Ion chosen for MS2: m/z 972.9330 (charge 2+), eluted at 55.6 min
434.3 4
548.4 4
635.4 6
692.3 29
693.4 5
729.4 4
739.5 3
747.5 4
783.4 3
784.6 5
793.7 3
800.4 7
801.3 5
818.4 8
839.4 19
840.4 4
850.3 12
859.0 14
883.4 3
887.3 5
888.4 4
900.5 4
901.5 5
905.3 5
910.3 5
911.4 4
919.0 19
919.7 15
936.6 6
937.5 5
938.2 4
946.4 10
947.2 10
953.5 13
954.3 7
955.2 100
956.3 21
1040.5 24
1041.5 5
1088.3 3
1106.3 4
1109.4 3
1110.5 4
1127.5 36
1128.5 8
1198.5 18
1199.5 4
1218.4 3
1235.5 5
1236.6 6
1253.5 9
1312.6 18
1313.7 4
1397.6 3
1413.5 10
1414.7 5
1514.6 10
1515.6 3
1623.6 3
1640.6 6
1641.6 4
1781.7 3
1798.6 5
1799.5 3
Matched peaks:
434.3 y_4
548.4 y_5
635.4 y_6
692.3 y_7
839.4 y_8
953.5 y_9
1040.5 y_10
1127.5 y_11
1198.5 y_12
1312.6 y_13
1413.5 y_14
1514.6 y_15
859.0 y_17++
747.5 b_7
818.4 b_8
905.3 b_9
1106.3 b_11
1253.5 b_12
1397.6 b_14
1640.6 b_16
1110.5 y_11-NH3
729.4 b_7-H2O
800.4 b_8-H2O
887.3 b_9-H2O
1235.5 b_12-H2O
1236.6 b_12-NH3
1623.6 b_16-NH3
1781.7 b_18-NH3
693.4 y_7 isotope
840.4 y_8 isotope
954.3 y_9 isotope
1041.5 y_10 isotope
1128.5 y_11 isotope
1199.5 y_12 isotope
1313.7 y_13 isotope
1515.6 y_15 isotope
1641.6 b_16 isotope
Top candidate: VEMATTNASSNFGSNESAK
Chance of being right: 0.99
Modified residues: none
Molecular formula: C78H125N23O33S
Monoisotopic mass: 1943.8531 Da
Error: -0.8 ppm
Cleavages seen: 14 of 18
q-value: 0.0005
Protein match: Probable GTPase-activating protein GYL1 (GYL1, Q04322)
Residues: 51-69
Taxon: Saccharomyces cerevisiae
Neutral mass: 1943.851 Da
Order taken from the database: V1-E2, M3-A4, S17-K19

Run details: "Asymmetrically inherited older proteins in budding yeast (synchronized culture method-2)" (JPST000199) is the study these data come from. Sample organism: Saccharomyces cerevisiae. Experimental condition: run type: fraction series; material: daughter cells; time: one synchronized cell cycle from virgin G1 cells; fraction: 4. The digest was prepared with trypsin. The mass spectrometer was LTQ Orbitrap. Expect fragment mass errors of up to 0.5 m/z.